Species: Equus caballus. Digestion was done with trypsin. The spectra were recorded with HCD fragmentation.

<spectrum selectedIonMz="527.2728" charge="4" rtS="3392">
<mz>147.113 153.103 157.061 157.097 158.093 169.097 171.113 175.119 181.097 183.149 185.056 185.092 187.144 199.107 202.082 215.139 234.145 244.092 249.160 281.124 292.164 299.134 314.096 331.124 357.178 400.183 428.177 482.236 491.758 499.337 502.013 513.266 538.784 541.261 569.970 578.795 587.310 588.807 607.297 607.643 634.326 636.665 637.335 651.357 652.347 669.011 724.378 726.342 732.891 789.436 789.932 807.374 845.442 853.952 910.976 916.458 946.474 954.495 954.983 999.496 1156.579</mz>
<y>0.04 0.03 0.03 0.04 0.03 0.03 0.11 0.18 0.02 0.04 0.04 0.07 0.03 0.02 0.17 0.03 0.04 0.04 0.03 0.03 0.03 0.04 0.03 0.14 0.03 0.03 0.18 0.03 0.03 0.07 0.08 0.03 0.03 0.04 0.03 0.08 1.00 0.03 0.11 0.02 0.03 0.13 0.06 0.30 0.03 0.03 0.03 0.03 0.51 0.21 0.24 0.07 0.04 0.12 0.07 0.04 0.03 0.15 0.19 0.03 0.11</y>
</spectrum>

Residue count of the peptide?
18 residues in total.

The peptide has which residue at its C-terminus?
It is arginine (R).

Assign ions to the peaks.
| m/z | ion |
|---|---|
| 175.119 | y(1) +R |
| 607.297 | y(5) |
| 807.374 | y(7) +AE |
| 482.236 | y(8)++ +R |
| 538.784 | y(9)++ +L |
| 587.310 | y(10)++ +P |
| 651.357 | y(11)++ +K |
| 732.891 | y(12)++ +Y |
| 789.436 | y(13)++ +L |
| 853.952 | y(14)++ +E |
| 910.976 | y(15)++ +N |
| 954.495 | y(16)++ +S |
| 636.665 | y(16)+++ |
| 669.011 | y(17)+++ +P |
| 502.013 | y(17)++++ |
| 199.107 | b(2) +TP |
| 400.183 | b(4) +SN |
| 158.093 | y(1)-NH3 |
| 1156.579 | y(10)-NH3 |
| 578.795 | y(10)-NH3++ |
| 724.378 | y(12)-NH3++ |
| 845.442 | y(14)-NH3++ |
| 181.097 | b(2)-H2O |
| 171.113 | a(2) |
| 157.097 | internal-PS-CO |
| 185.092 | internal-PS |
| 202.082 | internal-SN |
| 244.092 | internal-NE |
| 281.124 | internal-PSN-H2O |
| 292.164 | internal-YK |
| 299.134 | internal-PSN |
| 331.124 | internal-SNE |
| 357.178 | internal-NEL |
| 428.177 | internal-PSNE |
| 541.261 | internal-PSNEL |
| 789.932 | y(13)++ iso1 |

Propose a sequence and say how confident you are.
1) TPSNELYKPLRAEGNNFR | near certain